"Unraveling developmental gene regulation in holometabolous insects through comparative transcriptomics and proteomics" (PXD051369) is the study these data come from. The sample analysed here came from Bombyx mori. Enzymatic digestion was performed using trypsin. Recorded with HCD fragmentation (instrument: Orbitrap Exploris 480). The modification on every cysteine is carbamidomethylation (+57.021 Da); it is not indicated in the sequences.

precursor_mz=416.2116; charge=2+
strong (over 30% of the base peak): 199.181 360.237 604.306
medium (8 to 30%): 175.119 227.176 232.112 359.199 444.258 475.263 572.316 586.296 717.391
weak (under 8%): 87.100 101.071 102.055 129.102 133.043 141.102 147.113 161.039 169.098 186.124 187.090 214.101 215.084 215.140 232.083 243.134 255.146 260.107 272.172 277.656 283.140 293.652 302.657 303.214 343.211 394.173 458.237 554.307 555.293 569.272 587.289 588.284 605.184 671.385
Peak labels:
- 175.119: y1
- 272.172: y2
- 343.211: y3
- 444.258: y4
- 572.316: y5
- 671.385: y6
- 260.107: b2
- 255.146: y2-NH3
- 554.307: y5-H2O
- 555.293: y5-NH3
- 277.656: y5-H2O²⁺
- 133.043: a1
- 232.112: a2
- 101.071: immonium Q
Candidate sequences:
  CVQTAPR (prob. 99%)
Modifications: only the fixed ones | Theoretical neutral mass: 830.4069 Da | Precursor mass error: +2.1 ppm